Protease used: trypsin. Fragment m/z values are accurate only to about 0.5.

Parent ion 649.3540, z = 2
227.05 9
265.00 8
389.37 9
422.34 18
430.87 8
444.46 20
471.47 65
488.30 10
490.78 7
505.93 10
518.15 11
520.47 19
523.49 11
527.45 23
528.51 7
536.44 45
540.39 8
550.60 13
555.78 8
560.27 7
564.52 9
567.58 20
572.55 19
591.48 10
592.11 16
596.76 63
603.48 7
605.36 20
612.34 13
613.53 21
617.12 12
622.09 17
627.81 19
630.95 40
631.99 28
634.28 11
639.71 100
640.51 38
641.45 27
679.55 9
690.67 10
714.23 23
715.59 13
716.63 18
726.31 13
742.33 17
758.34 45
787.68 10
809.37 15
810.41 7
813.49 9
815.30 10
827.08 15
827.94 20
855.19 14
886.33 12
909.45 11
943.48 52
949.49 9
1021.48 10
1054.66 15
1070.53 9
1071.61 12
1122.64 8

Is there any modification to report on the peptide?
No modifications to list.

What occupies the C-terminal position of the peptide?
Residue: arginine (R).

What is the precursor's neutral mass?
1296.693 Da, from (m/z − 1.00728) × 2.

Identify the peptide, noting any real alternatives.
IIQGQWTPQAR
Reliability: 99%

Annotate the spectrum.
y4	471.47
b5-NH3	523.49
y9++	536.44
b5	540.39
y5	572.55
y6	758.34
y8	943.48
y9-NH3	1054.66
y9	1071.61